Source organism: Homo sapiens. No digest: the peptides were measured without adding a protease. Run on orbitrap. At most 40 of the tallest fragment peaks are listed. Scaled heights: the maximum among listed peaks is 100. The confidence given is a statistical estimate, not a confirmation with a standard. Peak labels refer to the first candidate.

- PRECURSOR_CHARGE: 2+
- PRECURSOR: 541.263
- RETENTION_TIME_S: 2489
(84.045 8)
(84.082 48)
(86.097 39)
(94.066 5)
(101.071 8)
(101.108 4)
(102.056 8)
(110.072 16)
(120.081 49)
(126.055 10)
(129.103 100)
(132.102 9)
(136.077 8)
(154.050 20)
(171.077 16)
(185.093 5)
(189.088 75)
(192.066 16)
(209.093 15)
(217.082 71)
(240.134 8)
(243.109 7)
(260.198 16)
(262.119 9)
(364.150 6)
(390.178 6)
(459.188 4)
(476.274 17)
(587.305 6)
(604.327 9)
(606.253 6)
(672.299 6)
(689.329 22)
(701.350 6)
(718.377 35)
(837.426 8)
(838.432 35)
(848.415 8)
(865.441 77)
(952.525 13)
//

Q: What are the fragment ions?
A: 84.05 -> imm E-H2O | 84.08 -> imm K-NH3 | 86.10 -> imm L/I | 101.07 -> imm Q | 101.11 -> imm K | 102.06 -> imm E | 120.08 -> imm F | 132.10 -> y1 | 189.09 -> a2 | 217.08 -> b2 | 243.11 -> int(NQ) | 260.20 -> y2 | 262.12 -> int(FN) | 364.15 -> b3 | 390.18 -> int(FNQ) | 459.19 -> int(NQSE) | 476.27 -> y4 | 587.31 -> y5-NH3 | 604.33 -> y5 | 606.25 -> b5 | 701.35 -> y6-NH3 | 718.38 -> y6 | 848.42 -> y7-NH3 | 865.44 -> y7

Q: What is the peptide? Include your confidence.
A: SEFNQSEKI (99%)

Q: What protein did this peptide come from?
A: Zinc finger protein 426 (ZNF426, Q9BUY5), residues 197 to 205.